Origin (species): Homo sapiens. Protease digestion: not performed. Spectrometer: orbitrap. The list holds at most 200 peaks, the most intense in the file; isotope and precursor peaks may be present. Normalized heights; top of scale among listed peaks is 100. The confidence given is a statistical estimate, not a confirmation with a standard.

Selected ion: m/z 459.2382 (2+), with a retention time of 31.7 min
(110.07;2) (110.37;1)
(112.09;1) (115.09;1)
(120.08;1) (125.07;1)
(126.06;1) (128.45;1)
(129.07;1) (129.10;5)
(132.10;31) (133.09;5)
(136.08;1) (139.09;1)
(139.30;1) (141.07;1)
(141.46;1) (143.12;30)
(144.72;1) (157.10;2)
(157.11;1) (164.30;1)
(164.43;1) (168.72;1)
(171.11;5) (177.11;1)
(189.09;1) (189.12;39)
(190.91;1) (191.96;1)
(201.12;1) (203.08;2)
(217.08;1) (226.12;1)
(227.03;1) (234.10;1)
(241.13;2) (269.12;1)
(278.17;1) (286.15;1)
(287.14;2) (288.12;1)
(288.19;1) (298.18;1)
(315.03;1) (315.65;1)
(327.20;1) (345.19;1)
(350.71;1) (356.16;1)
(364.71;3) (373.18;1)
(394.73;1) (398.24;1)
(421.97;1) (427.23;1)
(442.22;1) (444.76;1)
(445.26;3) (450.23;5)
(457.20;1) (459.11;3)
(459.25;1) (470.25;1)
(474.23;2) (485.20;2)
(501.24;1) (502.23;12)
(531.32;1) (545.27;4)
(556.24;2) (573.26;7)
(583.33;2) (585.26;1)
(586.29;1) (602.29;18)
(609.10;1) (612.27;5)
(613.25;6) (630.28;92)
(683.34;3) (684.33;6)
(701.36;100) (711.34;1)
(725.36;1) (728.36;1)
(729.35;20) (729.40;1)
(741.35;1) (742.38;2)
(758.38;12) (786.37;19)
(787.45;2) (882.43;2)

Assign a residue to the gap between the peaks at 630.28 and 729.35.
Taking the difference yields 99.07, in agreement with valine (V), residue mass 99.07.

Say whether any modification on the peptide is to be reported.
No, none to report.

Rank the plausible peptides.
RESEAGVGL (prob. 0.99)

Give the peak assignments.
  132.10 y(1)
  189.12 y(2)
  288.19 y(3)
  286.15 b(2)
  373.18 b(3)
  502.23 b(4)
  573.26 b(5)
  287.14 b(5)++
  630.28 b(6)
  315.65 b(6)++
  729.35 b(7)
  786.37 b(8)
  171.11 y(2)-H2O
  327.20 y(4)-H2O
  269.12 b(2)-NH3
  356.16 b(3)-NH3
  485.20 b(4)-NH3
  556.24 b(5)-NH3
  612.27 b(6)-H2O
  613.25 b(6)-NH3
  711.34 b(7)-H2O
  345.19 a(3)
  474.23 a(4)
  545.27 a(5)
  602.29 a(6)
  701.36 a(7)
  758.38 a(8)
  450.23 parent-H2O++
  129.07 AG internal
  129.10 GV-CO internal
  157.10 GV internal
  189.09 ES-CO internal
  217.08 ES internal
  288.12 SEA internal
  112.09 imm R-NH3

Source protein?
Apolipoprotein L6 (APOL6, Q9BWW8), residues 7 to 15.

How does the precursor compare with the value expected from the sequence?
The theoretical value, m/z 459.2380, yields a relative error of +0.5 ppm.